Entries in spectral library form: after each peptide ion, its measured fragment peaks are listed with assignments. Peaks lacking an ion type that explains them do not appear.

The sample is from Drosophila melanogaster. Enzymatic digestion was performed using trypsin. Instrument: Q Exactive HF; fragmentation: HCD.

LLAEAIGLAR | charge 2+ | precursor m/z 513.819
86.097   548 <Imm-L/I>
199.181   543 <a(2)>
201.088   62 <internal AE>
227.176   299 <b(2)>
229.130   54 <y(2)-NH3>
272.124   84 <internal AEA>
298.214   58 <b(3)>
416.259   261 <y(4)>
529.351   148 <y(5)>
600.388   312 <y(6)>
729.428   266 <y(7)>
800.464   999 <y(8)>
Confidence: almost certain, 99%

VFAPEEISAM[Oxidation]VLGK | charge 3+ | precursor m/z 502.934
120.081   334 <Imm-F>
129.103   106 <y(1)-H2O>
130.086   68 <y(1)-NH3>
131.082   88 <internal SA-CO>
141.103   78 <internal AP-CO>
147.113   123 <y(1)>
159.077   64 <internal SA>
169.097   77 <internal AP>
183.113   32 <internal IS-H2O>
186.124   57 <y(2)-H2O>
199.108   147 <internal PE-CO>
201.123   43 <internal IS>
204.135   355 <y(2)>
219.081   76 <internal AM[Oxidation]>
219.150   408 <a(2)>
227.103   436 <internal PE>
241.082   45 <internal EE-H2O>
247.144   372 <b(2)>
259.093   61 <internal EE>
280.129   32 <internal APE-H2O>
298.140   113 <internal APE>
306.113   181 <internal SAM[Oxidation]>
317.220   301 <y(3)>
318.147   60 <internal AM[Oxidation]V>
318.183   150 <b(3)>
356.146   832 <internal PEE>
360.194   77 <internal M[Oxidation]VL>
415.238   45 <b(4)>
416.286   160 <y(4)>
445.211   35 <internal FAPE>
469.232   78 <internal PEEI>
499.323   138 <y(5)-CH4SO>
544.280   111 <b(5)>
563.322   278 <y(5)>
570.361   164 <y(6)-CH4SO>
586.307   52 <y(11)-H2O++>
595.312   66 <y(11)++>
627.298   62 <internal PEEISA>
634.361   322 <y(6)>
645.328   144 <a(6)>
657.396   623 <y(7)-CH4SO>
673.320   352 <b(6)>
721.393   999 <y(7)>
770.481   92 <y(8)-CH4SO>
834.481   119 <y(8)>
899.520   41 <y(9)-CH4SO>
945.518   33 <y(9)-H2O>
963.521   79 <y(9)>
1092.564   46 <y(10)>
Confidence: almost certain, 99%